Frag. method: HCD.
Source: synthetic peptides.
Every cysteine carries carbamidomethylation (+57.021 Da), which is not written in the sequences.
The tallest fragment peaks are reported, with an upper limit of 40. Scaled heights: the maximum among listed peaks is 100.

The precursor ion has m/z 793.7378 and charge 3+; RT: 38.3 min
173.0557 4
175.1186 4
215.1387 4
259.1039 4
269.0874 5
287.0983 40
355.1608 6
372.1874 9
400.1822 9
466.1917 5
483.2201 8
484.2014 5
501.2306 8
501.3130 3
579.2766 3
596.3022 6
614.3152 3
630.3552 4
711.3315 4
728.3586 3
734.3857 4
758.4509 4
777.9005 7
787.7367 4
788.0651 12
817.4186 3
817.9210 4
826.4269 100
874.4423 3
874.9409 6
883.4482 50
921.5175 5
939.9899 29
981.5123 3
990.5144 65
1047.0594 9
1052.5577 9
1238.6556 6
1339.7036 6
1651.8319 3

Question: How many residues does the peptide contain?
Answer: A total of 21 residues.

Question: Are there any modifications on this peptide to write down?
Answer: Nope.

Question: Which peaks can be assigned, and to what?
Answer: 175.1186 [y1], 501.3130 [y4], 630.3552 [y5], 758.4509 [y6], 921.5175 [y7], 1052.5577 [y8], 1238.6556 [y10], 1339.7036 [y11], 734.3857 [y12(2+)], 777.9005 [y13(2+)], 1651.8319 [y14], 826.4269 [y14(2+)], 883.4482 [y15(2+)], 939.9899 [y16(2+)], 990.5144 [y17(2+)], 1047.0594 [y18(2+)], 173.0557 [b2], 287.0983 [b3], 400.1822 [b4], 501.2306 [b5], 614.3152 [b6], 728.3586 [b7], 817.4186 [y14-H2O(2+)], 817.9210 [y14-NH3(2+)], 874.4423 [y15-H2O(2+)], 874.9409 [y15-NH3(2+)], 981.5123 [y17-H2O(2+)], 269.0874 [b3-H2O], 483.2201 [b5-H2O], 484.2014 [b5-NH3], 596.3022 [b6-H2O], 711.3315 [b7-NH3], 259.1039 [a3], 372.1874 [a4], 787.7367 [parent-H2O(3+)], 788.0651 [parent-NH3(3+)], 215.1387 [internal IT]

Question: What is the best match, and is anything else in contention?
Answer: DGNITLNPSQTSVMYKENLVR (prob. 99%)

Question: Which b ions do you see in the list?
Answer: b2, b3, b4, b5, b6 and b7.

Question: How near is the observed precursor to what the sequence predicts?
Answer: We calculate m/z 793.7373, so the error is +0.7 ppm.

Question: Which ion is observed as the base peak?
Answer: The ion y14(2+) gives the peak at m/z 826.4269; it corresponds to the last 14 residues (PSQTSVMYKENLVR), charge 2+.